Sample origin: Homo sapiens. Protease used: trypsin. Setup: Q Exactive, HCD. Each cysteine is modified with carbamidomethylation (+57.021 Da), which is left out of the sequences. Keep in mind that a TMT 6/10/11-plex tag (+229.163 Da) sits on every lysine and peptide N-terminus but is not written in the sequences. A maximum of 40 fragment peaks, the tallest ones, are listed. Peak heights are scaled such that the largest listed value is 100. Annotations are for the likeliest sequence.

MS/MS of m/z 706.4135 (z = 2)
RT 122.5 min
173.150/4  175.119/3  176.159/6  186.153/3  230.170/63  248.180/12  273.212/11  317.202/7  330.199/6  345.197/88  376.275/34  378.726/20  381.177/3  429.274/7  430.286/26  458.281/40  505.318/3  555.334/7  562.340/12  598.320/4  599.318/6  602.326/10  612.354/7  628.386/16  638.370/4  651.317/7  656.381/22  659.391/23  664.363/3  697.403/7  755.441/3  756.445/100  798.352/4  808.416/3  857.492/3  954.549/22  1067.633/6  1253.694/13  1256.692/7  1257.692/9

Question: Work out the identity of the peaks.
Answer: 230.170 (whole tag), 317.202 (a1), 330.199 (y4^2+), 345.197 (b1), 376.275 (y1), 378.726 (y5^2+), 381.177 (internal PPGE), 430.286 (a2), 458.281 (b2), 505.318 (y2), 555.334 (b3), 562.340 (y3), 628.386 (a4), 638.370 (b4-H2O), 656.381 (b4), 659.391 (y4), 697.403 (prec-H2O^2+), 756.445 (y5), 857.492 (y6), 954.549 (y7), 1067.633 (y8)

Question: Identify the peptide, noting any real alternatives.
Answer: DLPTPPGEK
Probability correct: 0.99

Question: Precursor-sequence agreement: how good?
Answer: 0.0 ppm, based on a calculated m/z of 706.4135.